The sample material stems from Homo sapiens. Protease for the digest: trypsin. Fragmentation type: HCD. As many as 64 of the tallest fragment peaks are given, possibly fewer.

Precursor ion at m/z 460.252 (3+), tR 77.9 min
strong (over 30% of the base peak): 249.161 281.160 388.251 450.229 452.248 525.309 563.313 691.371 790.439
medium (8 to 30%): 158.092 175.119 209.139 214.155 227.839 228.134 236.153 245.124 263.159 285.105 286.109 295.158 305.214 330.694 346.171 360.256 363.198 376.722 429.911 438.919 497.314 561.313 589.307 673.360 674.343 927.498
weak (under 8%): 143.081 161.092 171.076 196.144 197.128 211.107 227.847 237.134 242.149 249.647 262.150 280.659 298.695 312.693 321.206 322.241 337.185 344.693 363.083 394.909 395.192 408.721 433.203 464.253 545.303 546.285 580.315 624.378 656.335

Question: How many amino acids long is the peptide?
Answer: Number of residues: 9.

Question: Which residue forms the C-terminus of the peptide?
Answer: Residue: arginine (R).

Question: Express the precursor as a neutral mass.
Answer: 1377.734 Da, obtained as 3 × (m/z − 1.00728).

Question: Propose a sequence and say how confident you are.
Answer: [TMTpro]-M[Oxidation]HVQLSTSR (99%)

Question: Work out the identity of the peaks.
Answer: 691.371 [y6+] | 563.313 [y5+] | 525.309 [b2-CH4SO+] | 450.229 [y4+] | 452.248 [b1+] | 790.439 [y7+] | 175.119 [y1+] | 438.919 [prec-CH4SO+++] | 589.307 [b2+] | 674.343 [y6-NH3+] | 295.158 [b2++] | 158.092 [y1-NH3+] | 305.214 [cleaved tag] | 673.360 [y6-H2O+] | 245.124 [y2-NH3+] | 927.498 [y8+] | 228.134 [VQ internal] | 214.155 [QL-CO internal] | 346.171 [y3-NH3+] | 363.198 [y3+] | 561.313 [a2+] | 209.139 [HV-CO internal] | 464.253 [y8++] | 624.378 [b3-CH4SO+] | 262.150 [y2+] | 433.203 [y4-NH3+] | 344.693 [b3++] | 408.721 [b4++] | 337.185 [y6-H2O++] | 546.285 [y5-NH3+] | 237.134 [HV internal] | 242.149 [QL internal] | 545.303 [y5-H2O+]

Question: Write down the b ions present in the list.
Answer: b1, b2, b3 and b4.

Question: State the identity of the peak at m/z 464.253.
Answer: The peak at m/z 464.253 comes from y8++, that is, the last 8 residues (HVQLSTSR), charge 2+.

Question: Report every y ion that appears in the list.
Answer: y1, y2, y3, y4, y5, y6, y7 and y8.

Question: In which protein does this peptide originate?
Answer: RNA-binding protein 4B (RBM4B, Q9BQ04), residues 141 to 149 (not unique: other genes encoding it, 1).